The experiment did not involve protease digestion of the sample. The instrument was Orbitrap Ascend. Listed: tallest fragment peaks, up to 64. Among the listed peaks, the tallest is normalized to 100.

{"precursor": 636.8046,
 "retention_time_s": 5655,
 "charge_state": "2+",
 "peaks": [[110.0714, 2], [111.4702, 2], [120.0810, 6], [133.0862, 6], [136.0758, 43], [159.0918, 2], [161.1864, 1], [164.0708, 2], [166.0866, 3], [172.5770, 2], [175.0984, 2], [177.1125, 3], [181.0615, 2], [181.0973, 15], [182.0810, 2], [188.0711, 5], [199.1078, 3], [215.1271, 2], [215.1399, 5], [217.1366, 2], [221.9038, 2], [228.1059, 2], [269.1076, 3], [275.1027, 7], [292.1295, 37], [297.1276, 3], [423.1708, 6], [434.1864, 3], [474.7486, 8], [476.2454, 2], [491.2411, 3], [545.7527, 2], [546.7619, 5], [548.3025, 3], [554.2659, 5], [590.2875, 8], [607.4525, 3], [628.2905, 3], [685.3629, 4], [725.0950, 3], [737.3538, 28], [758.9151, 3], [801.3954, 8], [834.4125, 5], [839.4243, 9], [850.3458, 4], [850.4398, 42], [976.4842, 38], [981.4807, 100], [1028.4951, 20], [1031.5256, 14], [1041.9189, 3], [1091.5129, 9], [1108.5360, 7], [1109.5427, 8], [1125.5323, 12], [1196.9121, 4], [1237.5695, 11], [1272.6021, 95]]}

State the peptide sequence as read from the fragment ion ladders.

Converting the precursor at m/z 636.8046 (2+) to neutral mass gives 1271.595 Da.

y series, C-terminal end first, starting from the mass of water plus a proton (19.018):
y1 166.0866: +147.0688 = F
y2 297.1276: +131.0410 = M
y3 434.1864: +137.0588 = H
y4 590.2875: +156.1011 = R
y5 737.3538: +147.0663 = F
y6 850.4398: +113.0860 = L/I
y7 981.4807: +131.0409 = M
y8 1109.5427: +128.0620 = Q
What remains between the final y ion and the whole peptide (MH+)? 163.06 = Y

Take a proton (1.007) as the start and read the b series from the N-terminus:
b2 292.1295: +291.1222 = a gap, perhaps Q + Y
b3 423.1708: +131.0413 = M
b ion 839.4243: +416.2535 = a gap (residues unknown)
b ion 976.4842: +137.0599 = H
The whole peptide (MH+ - H2O) lies 278.11 above the last b ion, matching a gap, perhaps D + Y, or F + M

The matching peptide is YQMLFRHMF; 1271.594 Da is its calculated mass. Telling L from I takes more than these masses.

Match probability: 0.99
Explained peaks: 110.0714 immonium H | 120.0810 immonium F | 136.0758 immonium Y | 166.0866 y_1 | 269.1076 internal HM | 275.1027 b_2-NH3 | 292.1295 b_2 | 297.1276 y_2 | 423.1708 b_3 | 434.1864 y_3 | 491.2411 y_7^2 | 545.7527 b_8-NH3^2 | 546.7619 y_8-NH3^2 | 548.3025 internal MLFR | 554.2659 b_8^2 | 590.2875 y_4 | 628.2905 p-NH3^2 | 737.3538 y_5 | 839.4243 b_6 | 850.4398 y_6 | 976.4842 b_7 | 981.4807 y_7 | 1109.5427 y_8 | 1272.6021 p